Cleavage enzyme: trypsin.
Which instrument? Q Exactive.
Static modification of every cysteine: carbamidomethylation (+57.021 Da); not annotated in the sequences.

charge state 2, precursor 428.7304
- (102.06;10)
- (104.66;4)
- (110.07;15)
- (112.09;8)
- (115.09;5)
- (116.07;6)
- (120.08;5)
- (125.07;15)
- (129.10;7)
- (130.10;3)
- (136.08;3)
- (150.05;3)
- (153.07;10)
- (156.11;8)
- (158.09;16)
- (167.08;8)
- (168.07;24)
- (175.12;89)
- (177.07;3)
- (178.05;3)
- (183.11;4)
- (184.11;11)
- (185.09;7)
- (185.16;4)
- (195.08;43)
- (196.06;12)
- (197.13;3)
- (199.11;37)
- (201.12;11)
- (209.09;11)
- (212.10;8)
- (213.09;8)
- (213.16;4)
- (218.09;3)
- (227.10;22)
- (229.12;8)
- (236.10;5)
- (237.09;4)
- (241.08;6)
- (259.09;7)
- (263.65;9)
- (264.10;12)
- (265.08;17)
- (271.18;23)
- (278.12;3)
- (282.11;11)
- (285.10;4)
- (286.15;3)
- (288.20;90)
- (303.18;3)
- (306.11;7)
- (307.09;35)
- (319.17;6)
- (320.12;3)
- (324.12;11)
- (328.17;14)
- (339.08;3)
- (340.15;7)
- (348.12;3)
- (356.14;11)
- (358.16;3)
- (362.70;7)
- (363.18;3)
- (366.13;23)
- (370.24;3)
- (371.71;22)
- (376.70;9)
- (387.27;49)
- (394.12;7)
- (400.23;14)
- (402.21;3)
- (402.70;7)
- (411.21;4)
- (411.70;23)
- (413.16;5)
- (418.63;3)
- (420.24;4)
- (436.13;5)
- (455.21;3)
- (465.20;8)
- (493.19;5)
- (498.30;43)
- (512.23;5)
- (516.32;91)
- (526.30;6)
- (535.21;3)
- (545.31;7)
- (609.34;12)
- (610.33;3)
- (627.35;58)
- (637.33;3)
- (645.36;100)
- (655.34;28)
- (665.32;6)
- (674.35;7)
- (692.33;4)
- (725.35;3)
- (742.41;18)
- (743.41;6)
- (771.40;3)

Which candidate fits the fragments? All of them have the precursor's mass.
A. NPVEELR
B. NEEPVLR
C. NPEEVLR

Option C. Count the b and y ions that match: 6 for A, 5 for B and 8 for C.

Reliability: 0.99
Fragment assignments:
y5 645.36
y4 516.32
y2 288.20
y1 175.12
y5-H2O 627.35
y3 387.27
b2-NH3 195.08
y4-H2O 498.30
internal PE-CO 199.11
y2-NH3 271.18
y6^2+ 371.71
internal PE 227.10
y6 742.41
y1-NH3 158.09
internal PEE 356.14
internal PE-H2O 209.09
internal EV-CO 201.12
b3-NH3 324.12
a2 184.11
imm(E) 102.06
internal EV 229.12
imm(R-NH3) 112.09
b2 212.10
y6-H2O^2+ 362.70
internal EE 259.09
internal EEV-H2O 340.15
internal EE-H2O 241.08
internal VL-CO 185.16
internal VL 213.16
internal EEV 358.16
internal PEEV 455.21
y3-NH3 370.24